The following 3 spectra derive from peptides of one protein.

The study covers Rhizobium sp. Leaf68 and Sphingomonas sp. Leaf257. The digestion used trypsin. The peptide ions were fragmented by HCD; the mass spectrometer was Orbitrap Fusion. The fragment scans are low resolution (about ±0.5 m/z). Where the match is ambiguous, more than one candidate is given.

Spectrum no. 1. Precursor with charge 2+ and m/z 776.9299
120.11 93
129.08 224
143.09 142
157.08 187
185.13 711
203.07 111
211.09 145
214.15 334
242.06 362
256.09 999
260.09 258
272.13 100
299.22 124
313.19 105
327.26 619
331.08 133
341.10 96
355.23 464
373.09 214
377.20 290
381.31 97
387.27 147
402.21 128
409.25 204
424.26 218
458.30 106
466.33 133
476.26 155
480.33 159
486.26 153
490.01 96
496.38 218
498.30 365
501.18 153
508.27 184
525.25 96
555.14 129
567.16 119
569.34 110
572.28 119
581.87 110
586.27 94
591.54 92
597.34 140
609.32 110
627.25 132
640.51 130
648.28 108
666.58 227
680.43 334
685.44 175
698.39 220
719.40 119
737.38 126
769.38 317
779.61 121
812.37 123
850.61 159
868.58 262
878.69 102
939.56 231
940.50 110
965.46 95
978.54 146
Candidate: IAAVMQAVATVHSAIA
Conf.: 99%
Fragment annotation: 256.09 = b3, 185.13 = b2, 327.26 = a4, 355.23 = b4, 498.30 = y5, 769.38 = y8, 868.58 = y9, 939.56 = y10, 698.39 = y7, 157.08 = a2, 685.44 = b7, 486.26 = b5, 597.34 = y6 or b6-NH3, 640.51 = b13^2 or y13-H2O^2, 203.07 = y2, 940.50 = y10 iso1, 458.30 = a5, 586.27 = a6

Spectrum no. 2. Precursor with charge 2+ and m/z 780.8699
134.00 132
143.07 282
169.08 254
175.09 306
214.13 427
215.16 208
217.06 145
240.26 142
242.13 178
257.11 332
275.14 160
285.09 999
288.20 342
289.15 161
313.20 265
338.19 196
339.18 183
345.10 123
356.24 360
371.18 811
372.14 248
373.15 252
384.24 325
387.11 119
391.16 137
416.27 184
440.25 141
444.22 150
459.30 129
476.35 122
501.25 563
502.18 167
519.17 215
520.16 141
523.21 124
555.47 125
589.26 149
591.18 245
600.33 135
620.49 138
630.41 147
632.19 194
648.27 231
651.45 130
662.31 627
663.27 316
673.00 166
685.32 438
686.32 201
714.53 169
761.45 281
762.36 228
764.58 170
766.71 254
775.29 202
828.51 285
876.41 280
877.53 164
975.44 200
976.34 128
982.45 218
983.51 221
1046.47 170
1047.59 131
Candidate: AAAAVMAM(ox)NNVYYR
Conf.: 98%
Fragment annotation: 285.09 = b4, 501.25 = y3, 214.13 = b3, 356.24 = a5, 384.24 = b5, 175.09 = y1, 828.51 = y6, 143.07 = b2, 975.44 = y7, 338.19 = y2, 1046.47 = y8, 502.18 = y3 iso1, 589.26 = y9^2, 600.33 = y4, 1047.59 = y8 iso1, 976.34 = y7 iso1

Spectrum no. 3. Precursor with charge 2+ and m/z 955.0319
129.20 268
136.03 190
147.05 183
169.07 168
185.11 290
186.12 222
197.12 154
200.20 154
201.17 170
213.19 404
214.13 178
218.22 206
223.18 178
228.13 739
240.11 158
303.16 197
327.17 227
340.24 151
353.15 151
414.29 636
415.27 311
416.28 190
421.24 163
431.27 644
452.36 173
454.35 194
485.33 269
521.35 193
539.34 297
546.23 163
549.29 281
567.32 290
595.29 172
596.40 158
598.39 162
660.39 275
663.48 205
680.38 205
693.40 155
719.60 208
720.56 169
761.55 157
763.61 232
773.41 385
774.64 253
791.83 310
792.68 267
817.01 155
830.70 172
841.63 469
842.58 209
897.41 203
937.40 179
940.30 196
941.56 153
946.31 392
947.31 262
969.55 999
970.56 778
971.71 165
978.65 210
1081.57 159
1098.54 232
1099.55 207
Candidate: LNVGSLLNEPVLNDQRK
Conf.: 99%
Fragment annotation: 969.55 = y8, 970.56 = y8 iso1, 228.13 = b2, 431.27 = y3, 414.29 = y3-NH3, 841.63 = y15^2, 946.31 = prec-H2O^2, 773.41 = y6, 791.83 = y14^2, 567.32 = b6-NH3, 660.39 = y5, 485.33 = y8^2, 129.20 = y1-H2O, 763.61 = y13^2, 1098.54 = y9, 327.17 = b3, 680.38 = b7-NH3, 663.48 = y11^2, 303.16 = y2, 147.05 = y1, 546.23 = y4, 1081.57 = y9-NH3, 200.20 = a2

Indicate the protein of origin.
Alkyl hydroperoxide reductase AhpD (ahpD, A0ABU5LKQ0, Sphingomonas sanguinis).

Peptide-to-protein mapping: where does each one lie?
LNVGSLLNEPVLNDQRK (19-35), AAAAVMAMNNVYYR (73-86), IAAVMQAVATVHSAIA (158-173).

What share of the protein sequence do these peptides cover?
47 of 173 residues, which is 27%.